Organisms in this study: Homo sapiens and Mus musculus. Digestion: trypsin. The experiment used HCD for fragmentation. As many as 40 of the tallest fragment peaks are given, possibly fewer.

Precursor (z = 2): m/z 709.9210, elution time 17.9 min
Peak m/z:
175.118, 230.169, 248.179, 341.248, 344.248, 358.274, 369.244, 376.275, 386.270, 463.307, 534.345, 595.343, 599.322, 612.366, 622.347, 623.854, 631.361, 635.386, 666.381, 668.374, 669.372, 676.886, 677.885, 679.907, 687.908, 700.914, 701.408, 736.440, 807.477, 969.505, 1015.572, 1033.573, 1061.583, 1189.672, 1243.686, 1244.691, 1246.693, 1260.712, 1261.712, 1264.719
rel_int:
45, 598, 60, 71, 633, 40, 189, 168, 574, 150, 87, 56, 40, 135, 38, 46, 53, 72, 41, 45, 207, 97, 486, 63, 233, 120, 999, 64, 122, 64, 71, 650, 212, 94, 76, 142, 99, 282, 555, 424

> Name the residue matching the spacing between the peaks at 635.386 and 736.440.
For a gap of 101.054, the match is threonine (T), with residue mass 101.048.

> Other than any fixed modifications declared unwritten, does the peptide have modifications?
Yes. On the peptide: a TMT 6/10/11-plex tag on the N-terminus and a TMT 6/10/11-plex tag on K9.

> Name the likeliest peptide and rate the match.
{"(+229.16)-RPEATTASK(+229.16)": "99%"}

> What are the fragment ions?
y(1) = 376.275, y(2) = 463.307, y(3) = 534.345, y(4) = 635.386, y(5) = 736.440, y(6) = 807.477, y(8) = 1033.573, b(1) = 386.270, b(3) = 612.366, b(3)-NH3 = 595.343, b(4)-NH3 = 666.381, a(1) = 358.274, precursor-H2O^2 = 700.914, precursor-NH3^2 = 701.408, whole tag = 230.169